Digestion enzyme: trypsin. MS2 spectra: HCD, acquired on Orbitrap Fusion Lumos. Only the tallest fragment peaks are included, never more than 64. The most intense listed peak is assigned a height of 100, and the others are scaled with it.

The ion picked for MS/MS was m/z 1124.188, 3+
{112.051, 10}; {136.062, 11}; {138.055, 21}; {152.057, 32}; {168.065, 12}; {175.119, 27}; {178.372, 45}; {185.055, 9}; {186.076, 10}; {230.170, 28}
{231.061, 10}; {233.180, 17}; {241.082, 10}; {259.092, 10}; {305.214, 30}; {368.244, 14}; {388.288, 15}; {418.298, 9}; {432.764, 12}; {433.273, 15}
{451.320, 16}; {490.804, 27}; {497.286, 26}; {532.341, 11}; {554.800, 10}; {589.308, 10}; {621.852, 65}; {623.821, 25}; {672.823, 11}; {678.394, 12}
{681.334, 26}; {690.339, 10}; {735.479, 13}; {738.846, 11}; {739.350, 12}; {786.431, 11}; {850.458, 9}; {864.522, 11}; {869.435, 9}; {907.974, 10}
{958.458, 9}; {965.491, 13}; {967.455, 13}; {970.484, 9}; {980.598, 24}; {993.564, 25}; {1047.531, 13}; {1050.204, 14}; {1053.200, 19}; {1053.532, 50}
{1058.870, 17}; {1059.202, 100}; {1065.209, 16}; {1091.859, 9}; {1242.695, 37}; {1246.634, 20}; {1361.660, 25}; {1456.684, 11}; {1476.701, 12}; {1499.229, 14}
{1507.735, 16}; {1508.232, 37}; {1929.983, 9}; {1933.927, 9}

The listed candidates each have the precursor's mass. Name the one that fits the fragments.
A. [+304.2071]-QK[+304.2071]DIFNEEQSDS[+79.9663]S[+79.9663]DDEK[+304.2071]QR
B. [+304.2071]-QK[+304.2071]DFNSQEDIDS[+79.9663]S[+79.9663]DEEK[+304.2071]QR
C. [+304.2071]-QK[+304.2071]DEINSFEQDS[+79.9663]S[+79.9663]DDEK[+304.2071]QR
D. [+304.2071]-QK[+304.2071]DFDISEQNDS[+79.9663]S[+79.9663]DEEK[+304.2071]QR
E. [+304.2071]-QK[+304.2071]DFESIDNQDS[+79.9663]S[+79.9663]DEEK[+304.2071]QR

D, namely [+304.2071]-QK[+304.2071]DFDISEQNDS[+79.9663]S[+79.9663]DEEK[+304.2071]QR.

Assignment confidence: 98%
Ions assigned:
mz,ion
621.852,b5^2
1242.695,b5
305.214,cleaved tag
175.119,y1
490.804,b3^2
497.286,y5^2
993.564,y5
980.598,b3
433.273,b1
368.244,y3^2
735.479,y3
678.394,b6^2
432.764,y4^2
864.522,y4
786.431,b8^2
554.800,y6^2
589.308,y7-H3PO4^2
850.458,b9^2